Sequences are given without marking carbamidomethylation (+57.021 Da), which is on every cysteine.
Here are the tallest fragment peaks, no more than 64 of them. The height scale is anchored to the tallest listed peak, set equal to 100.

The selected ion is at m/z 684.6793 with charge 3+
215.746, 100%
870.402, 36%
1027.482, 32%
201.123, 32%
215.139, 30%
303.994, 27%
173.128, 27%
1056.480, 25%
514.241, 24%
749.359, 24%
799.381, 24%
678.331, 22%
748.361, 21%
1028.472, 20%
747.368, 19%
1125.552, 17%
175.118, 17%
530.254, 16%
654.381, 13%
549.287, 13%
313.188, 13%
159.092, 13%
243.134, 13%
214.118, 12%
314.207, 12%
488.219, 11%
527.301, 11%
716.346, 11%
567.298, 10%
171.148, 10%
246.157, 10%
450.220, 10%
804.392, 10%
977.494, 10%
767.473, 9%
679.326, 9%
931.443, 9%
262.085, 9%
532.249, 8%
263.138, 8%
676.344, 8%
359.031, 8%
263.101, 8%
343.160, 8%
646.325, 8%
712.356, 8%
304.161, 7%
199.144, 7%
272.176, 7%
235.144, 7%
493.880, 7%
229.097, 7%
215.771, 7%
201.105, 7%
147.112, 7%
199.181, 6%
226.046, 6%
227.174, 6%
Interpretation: VVNVEIIEEPMSYVSSEK
Chance of being right: 0.99
Chemical formula: C90H146N20O32S
Precursor error: +1.4 ppm
Intensity explained: 23%
Bond coverage: 10 of 17
Protein: Synemin (SYNM, E1BIS6)
Residues: 810-827
Observed mass: 2051.016 Da
Order not shown by the fragments: V4-I6, P10-M11, S15-E17
Fragment matches: 1027.482 y9, 514.241 y9++, 799.381 y7, 747.368 y13-H2O++, 654.381 b6, 549.287 y5, 313.188 b3, 171.148 a2, 450.220 y4, 767.473 b7, 343.160 int NVE, 712.356 y6, 199.144 b2, 147.112 y1

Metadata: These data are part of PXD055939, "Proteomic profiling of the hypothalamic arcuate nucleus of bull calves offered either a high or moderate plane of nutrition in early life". organism=Bos taurus. The study asks how a high versus moderate plane of nutrition from 2 to 12 weeks of age affects the proteome of the hypothalamic arcuate nucleus in dairy bull calves, in the context of earlier reproductive development. Arcuate nucleus tissue was collected at 12 weeks of age from calves in both diet groups and analysed by label-free proteomics, alongside miRNA and mRNA sequencing. The sample: material: hypothalamic arcuate nucleus. The digest was prepared with trypsin. The spectra come from Q Exactive HF, and fragmentation was by HCD.